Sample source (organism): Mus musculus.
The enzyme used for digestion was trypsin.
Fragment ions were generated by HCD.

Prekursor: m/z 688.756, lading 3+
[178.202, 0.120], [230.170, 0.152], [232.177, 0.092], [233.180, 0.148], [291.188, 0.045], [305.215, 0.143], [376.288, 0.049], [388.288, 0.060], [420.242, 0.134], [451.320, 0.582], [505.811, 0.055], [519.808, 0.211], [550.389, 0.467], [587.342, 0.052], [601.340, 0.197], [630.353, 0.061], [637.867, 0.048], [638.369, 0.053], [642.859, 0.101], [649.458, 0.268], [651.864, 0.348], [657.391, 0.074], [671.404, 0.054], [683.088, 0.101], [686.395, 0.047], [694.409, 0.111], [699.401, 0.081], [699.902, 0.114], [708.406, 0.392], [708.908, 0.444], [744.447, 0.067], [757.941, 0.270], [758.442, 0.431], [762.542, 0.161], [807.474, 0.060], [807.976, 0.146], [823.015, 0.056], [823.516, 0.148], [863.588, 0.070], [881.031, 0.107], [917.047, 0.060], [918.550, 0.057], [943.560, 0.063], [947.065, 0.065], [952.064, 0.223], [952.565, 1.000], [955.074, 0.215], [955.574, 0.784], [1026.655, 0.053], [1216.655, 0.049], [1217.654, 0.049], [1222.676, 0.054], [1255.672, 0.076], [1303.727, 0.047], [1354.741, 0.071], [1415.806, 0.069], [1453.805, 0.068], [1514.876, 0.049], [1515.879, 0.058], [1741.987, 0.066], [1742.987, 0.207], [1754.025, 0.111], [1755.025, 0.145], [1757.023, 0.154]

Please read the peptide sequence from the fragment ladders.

At charge 3+, a precursor m/z of 688.756 gives a neutral mass of 2063.246 Da.

y ions, from the C-terminus, starting at water plus a proton (19.018):
y1 451.320: +432.302 = K(+304.21)
y2 550.389: +99.069 = V
y3 649.458: +99.069 = V
y4 762.542: +113.084 = L/I
y5 863.588: +101.046 = T
y6 1026.655: +163.067 = Y
Last y ion to whole peptide (MH+): 1037.60 = a gap, not read here

b series, read from the N-terminus, beginning at a proton (1.007):
b1 420.242: +419.235 = D with the terminal +304.21
b 1415.806: +995.564 = a gap, not read here
b 1514.876: +99.070 = V
Gap between the last b ion and the whole peptide (MH+, less water): 531.37 = tentatively K(+304.21) + V, order unknown

The complement of y 1026.655 lies 618.36 from b 420.242: tentatively K(+304.21) + W, order unknown

Reading, N- to C-terminus: [+304.2071]-D<gap 618.36>YTLVVK[+304.2071] (unresolved stretches are given as masses). I and L are not distinguished.

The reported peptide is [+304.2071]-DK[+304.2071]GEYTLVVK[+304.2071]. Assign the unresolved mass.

618.36: K[+304.2071]GE, 618.366 by calculation
Total: 2063.245 Da calculated, 2063.246 Da from the precursor.

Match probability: 99%
Fragment assignments: 451.320 = y(1); 550.389 = y(2); 649.458 = y(3); 762.542 = y(4); 863.588 = y(5); 1026.655 = y(6); 823.015 = y(9)^2; 420.242 = b(1); 519.808 = b(4)^2; 601.340 = b(5)^2; 651.864 = b(6)^2; 1415.806 = b(7); 708.406 = b(7)^2; 1514.876 = b(8); 757.941 = b(8)^2; 807.474 = b(9)^2; 642.859 = b(6)-H2O^2; 699.401 = b(7)-H2O^2; 683.088 = precursor-NH3^3; 305.215 = cleaved tag; 699.902 = b(7)-H2O^2+i; 708.908 = b(7)^2+i; 758.442 = b(8)^2+i; 1515.879 = b(8)+i